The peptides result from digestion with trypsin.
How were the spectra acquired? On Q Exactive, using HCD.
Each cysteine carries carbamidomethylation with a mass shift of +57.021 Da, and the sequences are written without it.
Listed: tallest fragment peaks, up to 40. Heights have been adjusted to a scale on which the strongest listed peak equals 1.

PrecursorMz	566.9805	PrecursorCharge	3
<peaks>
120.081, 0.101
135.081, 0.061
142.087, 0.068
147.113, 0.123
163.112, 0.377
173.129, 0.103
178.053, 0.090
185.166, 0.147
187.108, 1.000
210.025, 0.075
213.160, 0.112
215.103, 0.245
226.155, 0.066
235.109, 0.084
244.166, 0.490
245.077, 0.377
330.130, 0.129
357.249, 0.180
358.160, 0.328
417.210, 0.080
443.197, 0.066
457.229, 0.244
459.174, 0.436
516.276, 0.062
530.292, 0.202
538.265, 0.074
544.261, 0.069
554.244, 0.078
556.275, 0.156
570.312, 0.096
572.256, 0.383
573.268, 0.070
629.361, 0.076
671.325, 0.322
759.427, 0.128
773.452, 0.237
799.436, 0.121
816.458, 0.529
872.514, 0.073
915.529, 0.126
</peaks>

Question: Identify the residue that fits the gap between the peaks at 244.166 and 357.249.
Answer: Gap: 113.083 | Match: leucine or isoleucine (L/I) | Residue mass: 113.084

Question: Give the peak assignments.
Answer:
147.113  y1
244.166  y2
357.249  y3
816.458  y8
915.529  y9
215.103  b2
330.130  b3
459.174  b4
572.256  b5
671.325  b6
226.155  y2-H2O
799.436  y8-NH3
554.244  b5-H2O
187.108  a2
544.261  a5
185.166  internal IV-CO
213.160  internal IV
245.077  internal DE
358.160  internal DEI
457.229  internal VDEI

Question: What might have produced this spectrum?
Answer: DVDEIVLVGGSTR[+0.9840]IPK, high

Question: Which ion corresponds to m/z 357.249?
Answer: m/z 357.249 is assigned as y3, that is, the last 3 residues (IPK), charge 1+.